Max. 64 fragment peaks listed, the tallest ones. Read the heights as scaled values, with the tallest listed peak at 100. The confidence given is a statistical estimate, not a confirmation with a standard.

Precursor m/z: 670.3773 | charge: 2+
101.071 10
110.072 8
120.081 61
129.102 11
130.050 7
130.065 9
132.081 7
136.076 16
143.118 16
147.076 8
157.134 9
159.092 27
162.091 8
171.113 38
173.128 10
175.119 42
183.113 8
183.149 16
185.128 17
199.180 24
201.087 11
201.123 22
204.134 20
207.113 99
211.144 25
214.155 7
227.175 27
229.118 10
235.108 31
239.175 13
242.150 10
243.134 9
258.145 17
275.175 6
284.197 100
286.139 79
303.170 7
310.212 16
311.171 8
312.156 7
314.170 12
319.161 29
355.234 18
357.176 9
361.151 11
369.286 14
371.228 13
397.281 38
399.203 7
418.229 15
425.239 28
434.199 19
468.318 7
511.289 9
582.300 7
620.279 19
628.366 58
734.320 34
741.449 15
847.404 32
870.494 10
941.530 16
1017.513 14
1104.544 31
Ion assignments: 204.13: y2 +GK | 319.16: y3 +D | 418.23: y4 +V | 628.37: y6 +PL | 741.45: y7 +L | 371.23: y7 2+ | 870.49: y8 +E | 941.53: y9 +A | 171.11: b2 +LG | 286.14: b3 +D | 129.10: y1-H2O | 143.12: a2 | 258.15: a3 | 310.21: int. PLV | 314.17: int. LAE | 357.18: int. GDLA | 425.24: int. PLVD
Assignment: LGDLAELPLVDGK, probability 0.99
Modifications: none
Source protein: DhnA (SEB0018, Q935X8)
Residues: 288-300
Species: Synechococcus elongatus
Termini: one end was not made by the enzyme
Residues whose order the peaks leave open: L1-G2, P8-L9, G12-K13

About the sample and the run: organism=Synechococcus elongatus PCC 7942 = FACHB-805. Sample conditions: strain: PCC 7942; material: isolated thylakoid membranes; genotype: wild type; medium: BG11; treatment: growth light (40 µmol photons m-2 s-1); time: 14 days. Peptides were generated by digestion with trypsin. Instrument = Q Exactive.